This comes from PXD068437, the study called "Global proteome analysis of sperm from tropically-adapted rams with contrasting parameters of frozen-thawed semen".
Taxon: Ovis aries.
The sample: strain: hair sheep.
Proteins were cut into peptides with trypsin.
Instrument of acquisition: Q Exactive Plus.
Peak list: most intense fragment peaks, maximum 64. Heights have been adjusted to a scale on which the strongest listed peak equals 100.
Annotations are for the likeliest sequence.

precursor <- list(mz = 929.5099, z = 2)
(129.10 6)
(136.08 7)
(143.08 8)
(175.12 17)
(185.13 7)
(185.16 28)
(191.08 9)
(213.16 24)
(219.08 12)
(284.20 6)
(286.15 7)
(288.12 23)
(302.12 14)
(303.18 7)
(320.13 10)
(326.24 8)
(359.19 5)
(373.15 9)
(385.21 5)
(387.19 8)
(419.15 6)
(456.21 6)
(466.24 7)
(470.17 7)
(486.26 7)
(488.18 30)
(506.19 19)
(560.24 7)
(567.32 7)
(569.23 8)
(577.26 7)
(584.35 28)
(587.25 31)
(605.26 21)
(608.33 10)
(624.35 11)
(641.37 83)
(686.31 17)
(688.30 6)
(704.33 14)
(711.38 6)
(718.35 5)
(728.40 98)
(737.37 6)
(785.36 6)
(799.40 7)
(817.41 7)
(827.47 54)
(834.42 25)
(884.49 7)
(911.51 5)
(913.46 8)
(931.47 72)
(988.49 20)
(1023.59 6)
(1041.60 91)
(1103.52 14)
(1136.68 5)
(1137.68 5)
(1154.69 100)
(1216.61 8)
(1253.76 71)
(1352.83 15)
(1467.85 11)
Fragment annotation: 175.12 y1, 303.18 y2, 584.35 y5, 641.37 y6, 728.40 y7, 827.47 y8, 1041.60 y10, 1154.69 y11, 1253.76 y12, 1352.83 y13, 1467.85 y14, 219.08 b2, 320.13 b3, 506.19 b5, 605.26 b6, 704.33 b7, 817.41 b8, 567.32 y5-17, 624.35 y6-17, 711.38 y7-17, 1023.59 y10-18, 1136.68 y11-18, 302.12 b3-18, 373.15 b4-18, 488.18 b5-18, 587.25 b6-18, 686.31 b7-18, 799.40 b8-18, 191.08 a2, 577.26 a6, 185.13 int AL, 185.16 int VL-28, 213.16 int VL, 288.12 int TAD, 326.24 int VLL, 385.21 int ADVV, 387.19 int TADV, 1137.68 y11-18 iso1
Shortlist: {"SMTADVVLLTVSGPALQR": "99%"}
Elemental formula: C80H140N22O26S | Precursor mass error: +1.2 ppm | Matched intensity: 77% | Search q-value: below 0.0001 | Residues whose order the peaks leave open: S1-M2, L9-T10, P14-L16